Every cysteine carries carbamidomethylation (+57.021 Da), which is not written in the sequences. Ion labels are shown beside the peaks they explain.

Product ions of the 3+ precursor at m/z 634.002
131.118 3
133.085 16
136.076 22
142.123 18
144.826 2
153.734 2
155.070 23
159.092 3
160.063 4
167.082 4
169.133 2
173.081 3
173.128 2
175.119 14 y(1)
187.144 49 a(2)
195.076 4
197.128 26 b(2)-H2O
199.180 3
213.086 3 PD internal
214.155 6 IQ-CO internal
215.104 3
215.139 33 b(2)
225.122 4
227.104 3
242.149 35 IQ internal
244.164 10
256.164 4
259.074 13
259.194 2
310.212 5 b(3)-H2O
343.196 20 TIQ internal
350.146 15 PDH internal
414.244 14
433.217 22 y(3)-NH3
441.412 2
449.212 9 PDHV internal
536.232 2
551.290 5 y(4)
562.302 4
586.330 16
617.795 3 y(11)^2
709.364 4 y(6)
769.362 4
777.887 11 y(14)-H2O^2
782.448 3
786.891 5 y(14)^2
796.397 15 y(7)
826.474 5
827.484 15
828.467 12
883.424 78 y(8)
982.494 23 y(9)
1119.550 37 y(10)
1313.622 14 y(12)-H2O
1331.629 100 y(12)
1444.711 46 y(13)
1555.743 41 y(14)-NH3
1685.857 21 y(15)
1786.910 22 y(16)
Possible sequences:
1) ITIQLPDHVSSSATQFR (confident)
Mods: none; Calculated mass: 1898.9850 Da; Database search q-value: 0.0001

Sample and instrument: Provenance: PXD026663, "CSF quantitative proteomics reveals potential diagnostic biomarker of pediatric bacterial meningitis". Source organism: Homo sapiens. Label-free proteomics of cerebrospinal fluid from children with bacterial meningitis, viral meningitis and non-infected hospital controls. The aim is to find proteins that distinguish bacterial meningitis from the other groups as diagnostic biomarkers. Conditions of this sample: material: cerebrospinal fluid. Digestion enzyme: trypsin. The mass spectrometer was Q Exactive. Fragment peaks have been charge-reduced to 1+ wherever their charge could be determined.